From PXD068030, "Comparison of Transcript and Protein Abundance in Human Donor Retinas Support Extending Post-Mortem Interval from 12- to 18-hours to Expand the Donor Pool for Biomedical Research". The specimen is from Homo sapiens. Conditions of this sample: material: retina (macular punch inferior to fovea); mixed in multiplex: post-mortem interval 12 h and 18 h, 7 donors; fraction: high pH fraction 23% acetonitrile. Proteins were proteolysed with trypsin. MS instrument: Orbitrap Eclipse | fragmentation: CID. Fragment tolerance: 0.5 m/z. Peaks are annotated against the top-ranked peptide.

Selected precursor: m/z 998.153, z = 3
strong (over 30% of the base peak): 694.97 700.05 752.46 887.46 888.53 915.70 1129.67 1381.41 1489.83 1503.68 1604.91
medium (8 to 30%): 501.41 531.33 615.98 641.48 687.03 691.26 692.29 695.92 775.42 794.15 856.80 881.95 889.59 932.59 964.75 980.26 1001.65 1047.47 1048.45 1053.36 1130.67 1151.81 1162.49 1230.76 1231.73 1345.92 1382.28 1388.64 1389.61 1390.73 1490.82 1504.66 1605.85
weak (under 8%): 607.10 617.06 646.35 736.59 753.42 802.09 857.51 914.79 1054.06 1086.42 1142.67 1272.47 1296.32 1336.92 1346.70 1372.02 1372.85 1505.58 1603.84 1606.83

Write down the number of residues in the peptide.
Number of residues: 23.

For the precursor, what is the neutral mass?
The m/z less the proton mass (1.00728), all multiplied by 3, is 2991.437 Da.

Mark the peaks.
531.33 y5, 691.26 y6 +C[Carbamidomethyl], 887.46 y8 +PV, 1047.47 y9 +C[Carbamidomethyl], 1162.49 y10 +D, 1388.64 y12 +PE, 694.97 y12^2+, 1503.68 y13 +D, 752.46 y13^2+, 802.09 y14^2+ +V, 881.95 y15^2+ +C[Carbamidomethyl], 932.59 y16^2+ +T, 775.42 b4, 888.53 b5 +L, 1001.65 b6 +L, 501.41 b6^2+, 1129.67 b7 +Q, 1230.76 b8 +T, 615.98 b8^2+, 1489.83 b10 +C[Carbamidomethyl]V, 1604.91 b11 +D, 915.70 b13^2+ +PE, 1151.81 b17^2+, 1296.32 b19^2+ +C[Carbamidomethyl]E, 1345.92 b20^2+ +V, 1381.41 b21^2+ +A, 794.15 b11-H2O^2+, 964.75 b14-H2O^2+, 1142.67 b17-H2O^2+, 1053.36 y18^2+ or b15^2+, 692.29 y6 iso1, 889.59 b5 iso1, 1048.45 y9 iso1, 1130.67 b7 iso1, 1389.61 y12 iso1, 1490.82 b10 iso1, 1504.66 y13 iso1, 1605.85 b11 iso1

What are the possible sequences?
{"[TMTpro]-ILDELLQTC[Carbamidomethyl]VDPEDC[Carbamidomethyl]PVC[Carbamidomethyl]EVAGR": 0.99}

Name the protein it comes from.
von Willebrand factor (VWF, P04275), residues 1182 to 1204.